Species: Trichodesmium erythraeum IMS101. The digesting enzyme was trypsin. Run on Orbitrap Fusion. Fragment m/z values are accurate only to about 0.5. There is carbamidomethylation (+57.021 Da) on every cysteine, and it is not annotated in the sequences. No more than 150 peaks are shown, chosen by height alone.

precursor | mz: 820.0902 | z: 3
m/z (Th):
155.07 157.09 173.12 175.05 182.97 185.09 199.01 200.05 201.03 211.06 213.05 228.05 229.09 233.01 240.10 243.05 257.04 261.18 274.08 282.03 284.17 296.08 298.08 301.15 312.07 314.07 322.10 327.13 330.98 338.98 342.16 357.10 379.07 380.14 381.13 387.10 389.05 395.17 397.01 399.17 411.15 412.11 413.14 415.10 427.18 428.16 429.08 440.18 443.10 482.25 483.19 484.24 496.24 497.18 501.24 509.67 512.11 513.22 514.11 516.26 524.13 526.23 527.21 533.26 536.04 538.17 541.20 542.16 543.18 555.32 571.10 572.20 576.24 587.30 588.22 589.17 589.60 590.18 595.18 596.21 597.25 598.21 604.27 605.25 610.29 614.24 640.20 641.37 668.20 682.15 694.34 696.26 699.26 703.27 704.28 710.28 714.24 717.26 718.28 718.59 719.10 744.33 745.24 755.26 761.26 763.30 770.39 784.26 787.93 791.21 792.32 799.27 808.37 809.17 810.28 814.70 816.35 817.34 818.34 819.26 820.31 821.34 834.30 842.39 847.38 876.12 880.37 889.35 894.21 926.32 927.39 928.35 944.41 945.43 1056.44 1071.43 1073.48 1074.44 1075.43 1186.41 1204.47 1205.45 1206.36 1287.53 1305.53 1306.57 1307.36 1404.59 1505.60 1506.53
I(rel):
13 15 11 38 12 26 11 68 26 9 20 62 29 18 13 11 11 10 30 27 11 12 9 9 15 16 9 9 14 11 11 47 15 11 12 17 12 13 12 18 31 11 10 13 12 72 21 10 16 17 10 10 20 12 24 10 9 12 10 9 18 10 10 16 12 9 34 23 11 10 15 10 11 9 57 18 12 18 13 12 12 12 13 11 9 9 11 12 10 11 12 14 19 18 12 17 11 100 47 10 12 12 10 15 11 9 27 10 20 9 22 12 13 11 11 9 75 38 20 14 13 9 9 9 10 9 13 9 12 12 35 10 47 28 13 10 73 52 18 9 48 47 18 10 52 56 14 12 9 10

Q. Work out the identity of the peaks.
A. [(175.05, "y1"), (200.05, "a2"), (228.05, "b2"), (257.04, "y2-NH3"), (274.08, "y2"), (357.10, "b3"), (387.10, "y3"), (428.16, "b4"), (429.08, "b4 isotope"), (484.24, "y4-NH3"), (501.24, "y4"), (524.13, "b5-NH3"), (541.20, "b5"), (588.22, "y5"), (589.17, "y5 isotope"), (640.20, "b6"), (699.26, "y6-H2O"), (717.26, "y6"), (718.28, "y6 isotope"), (755.26, "b7"), (816.35, "y7"), (817.34, "y7 isotope"), (834.30, "b8-H2O"), (927.39, "y8-NH3 or b17-H2O 2+"), (944.41, "y8"), (945.43, "y8 isotope"), (1056.44, "y9-NH3"), (1073.48, "y9"), (1074.44, "y9 isotope"), (1204.47, "y10"), (1305.53, "y11"), (1404.59, "y12"), (1505.60, "y13"), (1506.53, "y13 isotope")]

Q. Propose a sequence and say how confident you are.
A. NLEAIVDPTTVTMEQVESNIVR (almost certain, 99%)

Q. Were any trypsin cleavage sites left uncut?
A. It has none.

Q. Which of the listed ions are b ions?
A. b2, b3, b4, b5, b6 and b7.

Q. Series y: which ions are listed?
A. y1, y2, y3, y4, y5, y6, y7, y8, y9, y10, y11, y12 and y13.

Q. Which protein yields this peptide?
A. Chorismate synthase (aroC, Q110N5), residues 161 to 182.